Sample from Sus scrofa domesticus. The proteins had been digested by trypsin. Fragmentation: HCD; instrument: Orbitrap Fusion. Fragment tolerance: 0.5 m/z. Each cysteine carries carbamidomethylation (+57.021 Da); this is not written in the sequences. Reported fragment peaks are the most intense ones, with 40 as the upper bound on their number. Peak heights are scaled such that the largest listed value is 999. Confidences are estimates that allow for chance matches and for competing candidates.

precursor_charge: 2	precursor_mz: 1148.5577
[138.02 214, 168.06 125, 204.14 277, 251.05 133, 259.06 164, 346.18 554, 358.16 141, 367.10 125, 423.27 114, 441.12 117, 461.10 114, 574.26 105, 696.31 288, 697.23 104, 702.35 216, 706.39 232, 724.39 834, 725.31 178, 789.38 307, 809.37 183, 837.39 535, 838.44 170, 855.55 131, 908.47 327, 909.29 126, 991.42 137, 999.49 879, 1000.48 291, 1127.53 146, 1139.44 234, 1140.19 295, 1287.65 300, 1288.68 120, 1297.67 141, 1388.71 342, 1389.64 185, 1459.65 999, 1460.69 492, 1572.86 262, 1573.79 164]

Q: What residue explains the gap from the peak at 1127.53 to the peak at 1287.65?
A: The spacing comes out at 160.12. That corresponds to cysteine (C) with carbamidomethylation, residue mass 160.03.

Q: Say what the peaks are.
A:
  346.18 y3
  461.10 y4
  574.26 y5
  702.35 y7
  789.38 y8
  999.49 y10
  1127.53 y11
  1287.65 y12
  1388.71 y13
  1459.65 y14
  1572.86 y15
  855.55 y16^2
  259.06 b2
  358.16 b3
  724.39 b6
  837.39 b7
  908.47 b8
  1297.67 b11
  441.12 b4-H2O
  706.39 b6-H2O
  991.42 b9-H2O
  696.31 a6
  809.37 a7
  1139.44 precursor-H2O^2
  725.31 b6 isotope
  838.44 b7 isotope
  909.29 b8 isotope
  1000.48 y10 isotope
  1288.68 y12 isotope
  1389.64 y13 isotope
  1460.69 y14 isotope
  1573.79 y15 isotope

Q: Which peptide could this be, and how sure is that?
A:
* EEVTQHIATCQPLSGALDNGR - very strong

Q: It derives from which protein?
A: Prominin 2 (A0A8D1F4C8), residues 748 to 768; it is shared, with other genes numbering 26.

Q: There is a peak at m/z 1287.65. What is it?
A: m/z 1287.65 is due to y12, that is, the last 12 residues (CQPLSGALDNGR), charge 1+.

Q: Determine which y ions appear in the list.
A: y3, y4, y5, y7, y8, y10, y11, y12, y13, y14, y15 and y16.

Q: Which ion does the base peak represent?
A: That peak, m/z 1459.65, is y14: the last 14 residues (ATCQPLSGALDNGR), charge 1+.